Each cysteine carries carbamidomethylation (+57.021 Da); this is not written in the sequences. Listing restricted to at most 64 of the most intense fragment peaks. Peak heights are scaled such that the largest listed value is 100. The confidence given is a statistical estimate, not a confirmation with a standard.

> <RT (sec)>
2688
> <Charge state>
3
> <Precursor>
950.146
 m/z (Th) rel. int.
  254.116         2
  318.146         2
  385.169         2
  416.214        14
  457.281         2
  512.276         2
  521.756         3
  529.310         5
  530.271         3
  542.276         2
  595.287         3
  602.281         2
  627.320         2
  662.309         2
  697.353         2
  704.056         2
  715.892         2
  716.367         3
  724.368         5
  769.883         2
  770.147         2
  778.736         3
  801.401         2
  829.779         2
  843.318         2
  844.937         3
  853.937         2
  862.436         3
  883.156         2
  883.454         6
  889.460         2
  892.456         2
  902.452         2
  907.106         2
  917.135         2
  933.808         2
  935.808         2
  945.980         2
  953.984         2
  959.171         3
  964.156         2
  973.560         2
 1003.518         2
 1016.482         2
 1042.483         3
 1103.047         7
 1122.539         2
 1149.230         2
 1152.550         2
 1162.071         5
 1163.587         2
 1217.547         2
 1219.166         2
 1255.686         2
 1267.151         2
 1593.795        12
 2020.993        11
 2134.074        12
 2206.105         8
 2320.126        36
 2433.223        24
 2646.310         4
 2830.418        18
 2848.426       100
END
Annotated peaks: 416.214 b4; 512.276 b5-NH3; 521.756 y10++; 530.271 y5; 595.287 y11++; 697.353 b7-H2O; 844.937 y16-H2O++; 853.937 y16++; 889.460 y17++; 953.984 y18++; 1042.483 y10; 1103.047 y21++; 1593.795 y15; 2020.993 y19; 2134.074 y20; 2320.126 y22; 2433.223 y23; 2646.310 y25; 2848.426 p
Match: TTNVLDALNEALGPHIFPDKGDGSNPR
How sure: 99%
Theoretical neutral mass: 2847.4151 Da
Organism: Caulobacter vibrioides
Stretches of unproven order: N3-V4, G13-I16, P18-D22, G23-R27

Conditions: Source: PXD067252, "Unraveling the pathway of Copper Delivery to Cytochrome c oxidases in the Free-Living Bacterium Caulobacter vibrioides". The sample comes from Caulobacter vibrioides NA1000. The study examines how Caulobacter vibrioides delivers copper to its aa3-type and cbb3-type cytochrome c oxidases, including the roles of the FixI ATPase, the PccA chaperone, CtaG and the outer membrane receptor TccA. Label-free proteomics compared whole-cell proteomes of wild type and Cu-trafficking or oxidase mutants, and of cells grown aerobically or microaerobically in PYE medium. The proteins had been digested by trypsin. Recorded on timsTOF Pro.